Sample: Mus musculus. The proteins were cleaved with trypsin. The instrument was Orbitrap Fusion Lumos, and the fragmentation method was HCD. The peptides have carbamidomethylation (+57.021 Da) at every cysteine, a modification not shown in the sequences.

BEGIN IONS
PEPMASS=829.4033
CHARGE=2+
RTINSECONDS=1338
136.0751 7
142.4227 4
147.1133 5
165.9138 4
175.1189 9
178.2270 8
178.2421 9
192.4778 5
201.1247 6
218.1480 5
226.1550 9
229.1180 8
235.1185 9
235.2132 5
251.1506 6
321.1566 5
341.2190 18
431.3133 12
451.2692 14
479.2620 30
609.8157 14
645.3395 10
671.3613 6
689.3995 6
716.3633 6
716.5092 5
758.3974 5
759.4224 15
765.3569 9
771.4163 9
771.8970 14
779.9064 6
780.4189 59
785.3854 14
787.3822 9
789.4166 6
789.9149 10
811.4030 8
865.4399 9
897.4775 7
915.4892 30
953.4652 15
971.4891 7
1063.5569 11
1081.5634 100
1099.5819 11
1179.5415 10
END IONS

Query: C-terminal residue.
K, that is, lysine.

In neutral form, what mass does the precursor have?
A neutral mass of 1656.792 Da follows from (m/z − 1.00728) × 2.

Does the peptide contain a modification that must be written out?
Yes. To report: phosphorylation on S6.

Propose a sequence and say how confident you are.
DLLHPS[Phospho]PEEEKRK
Confidence: firm

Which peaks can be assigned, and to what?
147.11 (y1); 431.31 (y3); 689.40 (y5); 915.49 (y7); 1179.54 (y9); 771.90 (y12(2+)); 229.12 (b2); 479.26 (b4); 897.48 (y7-18); 1081.56 (y9-98); 609.82 (y10-98(2+)); 645.34 (b6-98); 201.12 (a2); 451.27 (a4); 780.42 (parent-98(2+)); 235.12 (int. HP); 251.15 (int. LH)

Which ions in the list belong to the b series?
b2 and b4.

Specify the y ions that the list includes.
y1, y3, y5, y7, y9 and y12.

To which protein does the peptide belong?
Small ribosomal subunit protein eS27 (Rps27, Q6ZWU9), residues 6 to 18.

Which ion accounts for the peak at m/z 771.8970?
Identity of m/z 771.8970: y12(2+) - the last 12 residues (LLHPSPEEEKRK), charge 2+.